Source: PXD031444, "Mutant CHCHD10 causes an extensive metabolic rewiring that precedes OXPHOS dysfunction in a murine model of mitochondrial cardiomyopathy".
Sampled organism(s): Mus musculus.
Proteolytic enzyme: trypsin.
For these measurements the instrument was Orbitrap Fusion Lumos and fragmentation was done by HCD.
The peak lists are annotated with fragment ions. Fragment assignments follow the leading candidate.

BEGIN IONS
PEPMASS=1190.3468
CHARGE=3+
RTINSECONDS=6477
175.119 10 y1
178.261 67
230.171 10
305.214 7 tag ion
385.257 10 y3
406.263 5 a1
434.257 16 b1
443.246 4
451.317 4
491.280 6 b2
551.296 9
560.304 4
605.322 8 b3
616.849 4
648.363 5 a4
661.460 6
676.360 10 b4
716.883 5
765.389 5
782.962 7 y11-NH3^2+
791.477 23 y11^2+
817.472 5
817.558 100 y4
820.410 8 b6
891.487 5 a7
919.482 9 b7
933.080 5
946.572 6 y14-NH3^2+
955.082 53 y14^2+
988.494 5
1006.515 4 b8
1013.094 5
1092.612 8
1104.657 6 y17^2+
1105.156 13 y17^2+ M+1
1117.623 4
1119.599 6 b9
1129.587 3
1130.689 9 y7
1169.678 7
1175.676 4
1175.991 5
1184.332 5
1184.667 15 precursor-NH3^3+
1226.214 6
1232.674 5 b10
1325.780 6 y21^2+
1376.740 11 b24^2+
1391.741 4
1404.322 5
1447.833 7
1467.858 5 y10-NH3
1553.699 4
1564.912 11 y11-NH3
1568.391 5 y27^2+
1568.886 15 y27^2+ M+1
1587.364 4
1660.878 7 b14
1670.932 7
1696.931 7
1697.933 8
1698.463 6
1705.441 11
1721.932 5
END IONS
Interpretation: (tmtpro)-EGNASGVSLLEALDTILPPTRPTDK(tmtpro)PLR
P(correct): 0.99
Theoretical neutral mass: 3568.0121 Da
Precursor mass error: +1.8 ppm
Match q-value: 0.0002
Protein match: Elongation factor 1-alpha 2 (Eef1a2, P62631)
Residues: 220-247
Protein's organism: Mus musculus
Precursor neutral mass: 3568.019 Da
Order taken from the database: S5-G6, A12-D14, T15-L17, P18-R21, P22-D24, P26-L27